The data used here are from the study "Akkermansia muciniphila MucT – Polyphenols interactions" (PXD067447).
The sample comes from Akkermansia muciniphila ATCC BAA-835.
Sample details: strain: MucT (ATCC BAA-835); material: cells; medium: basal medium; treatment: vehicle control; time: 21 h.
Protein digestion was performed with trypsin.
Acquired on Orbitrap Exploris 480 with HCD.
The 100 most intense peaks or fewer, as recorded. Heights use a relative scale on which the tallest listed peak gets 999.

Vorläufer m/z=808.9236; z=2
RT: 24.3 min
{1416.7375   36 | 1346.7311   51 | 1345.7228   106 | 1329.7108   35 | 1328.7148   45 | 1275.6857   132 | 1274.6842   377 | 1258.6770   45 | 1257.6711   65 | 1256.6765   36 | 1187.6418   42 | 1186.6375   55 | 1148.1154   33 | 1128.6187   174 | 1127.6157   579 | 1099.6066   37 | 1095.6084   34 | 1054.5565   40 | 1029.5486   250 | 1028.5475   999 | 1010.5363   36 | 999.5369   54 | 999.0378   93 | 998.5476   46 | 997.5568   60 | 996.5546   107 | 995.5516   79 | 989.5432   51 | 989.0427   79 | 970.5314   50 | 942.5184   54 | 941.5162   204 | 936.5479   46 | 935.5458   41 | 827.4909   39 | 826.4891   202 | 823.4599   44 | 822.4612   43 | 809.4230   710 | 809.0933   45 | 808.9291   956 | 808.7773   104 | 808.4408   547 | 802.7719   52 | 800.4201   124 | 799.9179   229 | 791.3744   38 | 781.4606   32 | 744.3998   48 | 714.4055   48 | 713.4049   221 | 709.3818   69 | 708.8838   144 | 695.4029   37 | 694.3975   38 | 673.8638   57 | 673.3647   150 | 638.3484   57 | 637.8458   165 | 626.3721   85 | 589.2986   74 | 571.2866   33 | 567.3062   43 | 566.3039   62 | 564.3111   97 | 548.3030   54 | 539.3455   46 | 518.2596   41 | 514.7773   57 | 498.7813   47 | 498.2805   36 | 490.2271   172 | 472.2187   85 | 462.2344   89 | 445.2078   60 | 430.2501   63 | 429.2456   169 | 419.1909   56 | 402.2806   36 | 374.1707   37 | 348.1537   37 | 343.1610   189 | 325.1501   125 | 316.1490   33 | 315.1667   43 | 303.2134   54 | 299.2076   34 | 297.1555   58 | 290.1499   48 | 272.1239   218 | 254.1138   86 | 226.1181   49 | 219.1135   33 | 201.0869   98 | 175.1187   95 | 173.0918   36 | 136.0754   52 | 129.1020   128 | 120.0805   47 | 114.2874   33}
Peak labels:
175.1187: y1
303.2134: y2
402.2806: y3
539.3455: y4
626.3721: y5
713.4049: y6
826.4891: y7
941.5162: y8
1028.5475: y9
514.7773: y9^2
1127.6157: y10
564.3111: y10^2
1274.6842: y11
637.8458: y11^2
1345.7228: y12
673.3647: y12^2
708.8838: y13^2
744.3998: y14^2
201.0869: b2
272.1239: b3
343.1610: b4
490.2271: b5
589.2986: b6
1010.5363: y9-H2O
1256.6765: y11-H2O
254.1138: b3-H2O
325.1501: b4-H2O
472.2187: b5-H2O
571.2866: b6-H2O
173.0918: a2
315.1667: a4
462.2344: a5
799.9179: prec-H2O^2
219.1135: int(AF)
290.1499: int(AAF)
316.1490: int(SDI)
120.0805: imm(F)
638.3484: y11^2+i
673.8638: y12^2+i
709.3818: y13^2+i
714.4055: y6+i
800.4201: prec-H2O^2+i
827.4909: y7+i
942.5184: y8+i
1029.5486: y9+i
1128.6187: y10+i
1275.6857: y11+i
1346.7311: y12+i
Candidate: EAAAFVSDISSHVKR, confident
Modified residues: none
Formula: C70H113N21O23
Matched intensity: 57%
Bond coverage: 14 of 14
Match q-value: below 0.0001
Protein: Phosphoribosylformylglycinamidine cyclo-ligase (Amuc_0457, B2UNI3)
Residues: 16-30
Measured neutral mass: 1615.833 Da
Residues whose order the peaks leave open: none
Another precursor seems to contribute: KAVQGPVTVDVAASYLQKHPNAK/3 at m/z 807.78, with b3 299.2076, y4 429.2456, y5 566.3039, y6 694.3975, b8 781.4606, y7 822.4612, y8 935.5458, b10 995.5516